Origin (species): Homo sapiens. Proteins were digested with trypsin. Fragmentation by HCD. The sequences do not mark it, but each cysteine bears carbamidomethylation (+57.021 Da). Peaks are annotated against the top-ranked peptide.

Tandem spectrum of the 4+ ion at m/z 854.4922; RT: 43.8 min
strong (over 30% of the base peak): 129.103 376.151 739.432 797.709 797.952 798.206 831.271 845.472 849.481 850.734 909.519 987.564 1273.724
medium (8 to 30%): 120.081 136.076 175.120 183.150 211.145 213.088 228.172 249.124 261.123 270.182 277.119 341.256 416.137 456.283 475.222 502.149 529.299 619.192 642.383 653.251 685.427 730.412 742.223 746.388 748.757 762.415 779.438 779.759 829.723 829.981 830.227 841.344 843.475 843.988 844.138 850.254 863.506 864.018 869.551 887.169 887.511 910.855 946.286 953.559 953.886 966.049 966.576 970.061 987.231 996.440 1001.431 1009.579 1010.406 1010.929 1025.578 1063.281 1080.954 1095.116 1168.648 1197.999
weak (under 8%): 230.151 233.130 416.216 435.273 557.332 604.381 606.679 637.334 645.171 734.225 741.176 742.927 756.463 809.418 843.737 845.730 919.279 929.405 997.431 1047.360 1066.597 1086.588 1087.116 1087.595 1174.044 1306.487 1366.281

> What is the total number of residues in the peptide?
Number of residues: 30.

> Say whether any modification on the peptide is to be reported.
No, none.

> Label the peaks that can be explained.
175.120 (y1) | 604.381 (y5) | 739.432 (y12^2) | 845.472 (y14^2) | 909.519 (y15^2) | 606.679 (y15^3) | 966.049 (y16^2) | 1009.579 (y17^2) | 1066.597 (y18^2) | 1095.116 (y19^2) | 730.412 (y19^3) | 1168.648 (y20^2) | 779.438 (y20^3) | 1273.724 (y22^2) | 849.481 (y22^3) | 887.169 (y23^3) | 910.855 (y24^3) | 953.559 (y25^3) | 987.231 (y26^3) | 1025.578 (y27^3) | 1063.281 (y28^3) | 797.709 (y28^4) | 228.172 (b2) | 341.256 (b3) | 456.283 (b4) | 557.332 (b5) | 685.427 (b6) | 756.463 (b7) | 869.551 (b8) | 435.273 (b8^2) | 642.383 (b12^2) | 742.927 (b14^2) | 863.506 (b16^2) | 1080.954 (b29^3) | 1086.588 (y19-NH3^2) | 211.145 (b2-NH3) | 850.254 (prec-NH3^4) | 213.088 (int PD) | 230.151 (int TK) | 416.216 (int DTKA) | 120.081 (imm F) | 887.511 (y23^3 isotope) | 953.886 (y25^3 isotope) | 987.564 (y26^3 isotope)

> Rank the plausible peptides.
* VKIDTKAIPLFGNSLKPDSLRFQLETSLKR	99%